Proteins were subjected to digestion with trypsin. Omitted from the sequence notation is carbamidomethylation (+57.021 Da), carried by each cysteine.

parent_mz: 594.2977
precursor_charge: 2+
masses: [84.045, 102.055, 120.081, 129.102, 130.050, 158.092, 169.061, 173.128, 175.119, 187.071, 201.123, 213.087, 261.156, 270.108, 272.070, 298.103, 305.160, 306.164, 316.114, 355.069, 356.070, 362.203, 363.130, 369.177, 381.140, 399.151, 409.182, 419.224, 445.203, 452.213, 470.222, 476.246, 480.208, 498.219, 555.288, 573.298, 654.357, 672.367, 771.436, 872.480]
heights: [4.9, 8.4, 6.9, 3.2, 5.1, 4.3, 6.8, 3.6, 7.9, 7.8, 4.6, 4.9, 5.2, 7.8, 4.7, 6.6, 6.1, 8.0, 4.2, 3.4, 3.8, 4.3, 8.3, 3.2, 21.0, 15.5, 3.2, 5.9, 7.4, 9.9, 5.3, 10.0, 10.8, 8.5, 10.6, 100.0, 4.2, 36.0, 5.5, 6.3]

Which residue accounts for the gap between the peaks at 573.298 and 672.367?
For a gap of 99.069, the match is valine (V), with residue mass 99.068.

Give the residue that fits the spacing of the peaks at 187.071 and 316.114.
The difference is 129.043, which corresponds to glutamate (E), residue mass 129.043.

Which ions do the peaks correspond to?
261.156 y3 +GGK, 362.203 y4 +T, 419.224 y5 +G, 476.246 y6 +G, 573.298 y7 +P, 672.367 y8 +V, 771.436 y9 +V, 872.480 y10 +T, 187.071 b2 +Q(deam)G, 316.114 b3 +E, 129.102 y1-H2O, 555.288 y7-H2O, 654.357 y8-H2O, 169.061 b2-H2O, 298.103 b3-H2O, 399.151 b4-H2O, 498.219 b5-H2O, 102.055 a1, 173.128 int(TV-CO), 201.123 int(TV), 84.045 immonium E-H2O

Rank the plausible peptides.
Q(deam)GETVVPGGTGGK [firm, 99%]